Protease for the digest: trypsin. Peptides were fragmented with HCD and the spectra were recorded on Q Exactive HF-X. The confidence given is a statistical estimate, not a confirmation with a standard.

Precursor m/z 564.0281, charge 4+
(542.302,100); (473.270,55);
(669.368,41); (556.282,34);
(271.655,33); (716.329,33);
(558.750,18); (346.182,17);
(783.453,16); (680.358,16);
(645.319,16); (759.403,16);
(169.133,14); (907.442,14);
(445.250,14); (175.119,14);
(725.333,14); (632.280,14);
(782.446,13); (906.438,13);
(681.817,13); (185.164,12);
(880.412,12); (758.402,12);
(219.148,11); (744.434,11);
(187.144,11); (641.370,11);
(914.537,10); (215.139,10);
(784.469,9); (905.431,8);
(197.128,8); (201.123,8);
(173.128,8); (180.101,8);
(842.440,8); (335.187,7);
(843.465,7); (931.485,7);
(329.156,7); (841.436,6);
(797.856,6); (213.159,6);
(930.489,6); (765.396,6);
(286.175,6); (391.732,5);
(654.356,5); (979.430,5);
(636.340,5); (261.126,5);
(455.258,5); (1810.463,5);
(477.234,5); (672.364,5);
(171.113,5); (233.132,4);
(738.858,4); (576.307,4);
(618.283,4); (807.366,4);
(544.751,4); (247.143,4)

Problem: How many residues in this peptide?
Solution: 20 amino acid residues.

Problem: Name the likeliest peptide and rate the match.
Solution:
1. TSAKEEDAFHFVSYVPVNGR: 99%

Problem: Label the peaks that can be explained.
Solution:
| m/z | ion |
|---|---|
| 542.30 | y5+ |
| 271.66 | y5++ |
| 716.33 | b13-H2O++ |
| 558.75 | b10++ |
| 346.18 | y3+ |
| 445.25 | y4+ |
| 175.12 | y1+ |
| 725.33 | b13++ |
| 632.28 | b11++ |
| 681.82 | b12++ |
| 641.37 | y6+ |
| 329.16 | y3-NH3+ |
| 797.86 | b14-H2O++ |
| 979.43 | b9+ |
Probable second peptide in the scan: RGDINLLM(ox)LGDPGTAK (3+, m/z 562.97): y5+ 473.27, b5+ 556.28, y7+ 645.32, b6+ 669.37, y8+ 758.40, b7+ 782.45, y9+ 905.43